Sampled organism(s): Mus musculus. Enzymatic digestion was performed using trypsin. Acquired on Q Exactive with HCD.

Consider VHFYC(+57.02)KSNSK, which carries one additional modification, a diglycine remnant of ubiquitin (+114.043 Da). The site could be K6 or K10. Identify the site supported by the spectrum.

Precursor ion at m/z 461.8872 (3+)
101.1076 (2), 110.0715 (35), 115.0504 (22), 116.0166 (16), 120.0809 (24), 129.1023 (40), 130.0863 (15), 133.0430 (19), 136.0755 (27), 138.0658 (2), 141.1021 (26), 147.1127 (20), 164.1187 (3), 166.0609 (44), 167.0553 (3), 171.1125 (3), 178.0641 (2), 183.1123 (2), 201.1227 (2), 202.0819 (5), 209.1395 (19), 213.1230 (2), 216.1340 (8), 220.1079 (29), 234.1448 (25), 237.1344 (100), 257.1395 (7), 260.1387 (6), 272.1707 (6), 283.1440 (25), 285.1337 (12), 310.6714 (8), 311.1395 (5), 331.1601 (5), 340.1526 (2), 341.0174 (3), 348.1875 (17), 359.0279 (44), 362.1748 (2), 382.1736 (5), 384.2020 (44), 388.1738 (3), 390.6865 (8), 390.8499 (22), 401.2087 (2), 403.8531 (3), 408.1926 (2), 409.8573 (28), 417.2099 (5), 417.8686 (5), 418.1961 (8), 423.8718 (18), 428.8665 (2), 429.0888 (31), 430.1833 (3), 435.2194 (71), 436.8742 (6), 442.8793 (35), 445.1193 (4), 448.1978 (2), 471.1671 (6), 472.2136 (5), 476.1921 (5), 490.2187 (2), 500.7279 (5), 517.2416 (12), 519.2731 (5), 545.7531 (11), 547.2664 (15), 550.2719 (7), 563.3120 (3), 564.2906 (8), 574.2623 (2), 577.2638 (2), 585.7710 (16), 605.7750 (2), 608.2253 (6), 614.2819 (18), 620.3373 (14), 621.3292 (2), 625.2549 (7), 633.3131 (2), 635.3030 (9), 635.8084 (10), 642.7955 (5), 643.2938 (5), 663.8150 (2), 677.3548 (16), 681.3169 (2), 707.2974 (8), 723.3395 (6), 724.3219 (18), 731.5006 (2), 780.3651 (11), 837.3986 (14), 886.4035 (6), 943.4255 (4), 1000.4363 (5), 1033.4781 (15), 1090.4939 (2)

Site assignment: K6 (VHFYC(+57.02)K(+114.04)SNSK). Checked against y1 at 147.1127, y2 at 234.1448 and y4 at 435.2194: K6 fits, no fit for K10.

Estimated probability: 99%
Peak identities:
- 147.1127: y1
- 234.1448: y2
- 348.1875: y3
- 435.2194: y4
- 677.3548: y5
- 500.7279: y7 2+
- 574.2623: y8 2+
- 642.7955: y9 2+
- 428.8665: y9 3+
- 237.1344: b2
- 384.2020: b3
- 547.2664: b4
- 707.2974: b5
- 129.1023: y1-H2O
- 130.0863: y1-NH3
- 216.1340: y2-H2O
- 331.1601: y3-NH3
- 417.2099: y4-H2O
- 418.1961: y4-NH3
- 209.1395: a2
- 519.2731: a4
- 448.1978: int. HFY
- 471.1671: int. FYC(+57.02)
- 608.2253: int. HFYC(+57.02)
- 101.1076: imm(K)
- 110.0715: imm(H)
- 120.0809: imm(F)
- 133.0430: imm(C(cam))
- 136.0755: imm(Y)
- 643.2938: y9 2+ iso1